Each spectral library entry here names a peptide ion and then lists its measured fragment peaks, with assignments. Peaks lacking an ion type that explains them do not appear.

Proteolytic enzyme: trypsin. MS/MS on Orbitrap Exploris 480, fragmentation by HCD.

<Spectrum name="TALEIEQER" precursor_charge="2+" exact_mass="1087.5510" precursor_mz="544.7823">
<mz>145.10 157.13 158.09 173.09 175.12 185.13 215.14 225.12 243.13 258.11 268.17 286.18 287.14 304.16 314.17 337.68 356.22 397.21 414.21 415.22 432.22 458.74 528.30 561.26 657.32 674.35 785.38 803.39 916.47 987.51</mz>
<intensity>0.901 0.105 0.045 0.907 0.312 0.080 0.247 0.022 0.316 0.030 0.056 0.169 0.020 0.044 0.034 0.035 0.020 0.033 0.027 0.102 0.201 0.021 0.022 0.472 0.025 1.000 0.138 0.992 0.818 0.085</intensity>
<ion>"a(2)" "internal AL-CO" "y(1)-NH3" "b(2)" "y(1)" "internal AL" "internal LE-CO" "internal LE-H2O" "internal LE" "internal EQ" "b(3)-H2O" "b(3)" "y(2)-NH3" "y(2)" "internal ALE" "y(5)(2+)" "internal LEI" "b(4)-H2O" "y(3)-H2O" "b(4)" "y(3)" "y(7)(2+)" "b(5)" "y(4)" "y(5)-NH3" "y(5)" "y(6)-H2O" "y(6)" "y(7)" "y(8)"</ion>
</Spectrum>
Confidence: 99%

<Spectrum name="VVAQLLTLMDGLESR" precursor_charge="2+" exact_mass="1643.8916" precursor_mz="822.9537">
<mz>143.12 171.11 171.15 175.12 197.13 199.14 200.10 214.15 215.14 227.18 242.15 245.13 262.15 270.18 299.17 313.19 398.24 412.26 483.33 511.32 561.30 658.32 676.33 807.37 920.45 1021.50 1116.58 1134.58 1247.67 1375.73 1446.77</mz>
<intensity>0.057 0.064 0.430 0.154 0.069 0.468 0.318 0.054 0.053 0.060 0.077 0.062 0.240 0.136 0.208 0.227 0.165 0.179 0.065 0.135 0.772 0.064 0.483 0.660 0.419 1.000 0.078 0.813 0.439 0.075 0.195</intensity>
<ion>"internal VA-CO" "internal VA" "a(2)" "y(1)" "internal LT-H2O" "b(2)" "internal AQ" "internal QL-CO" "internal LT" "internal LL" "internal QL" "y(2)-NH3" "y(2)" "b(3)" "internal VAQ" "internal AQL" "b(4)" "internal VAQL" "a(5)" "b(5)" "y(5)" "y(6)-H2O" "y(6)" "y(7)" "y(8)" "y(9)" "y(10)-H2O" "y(10)" "y(11)" "y(12)" "y(13)"</ion>
</Spectrum>
Confidence: 99%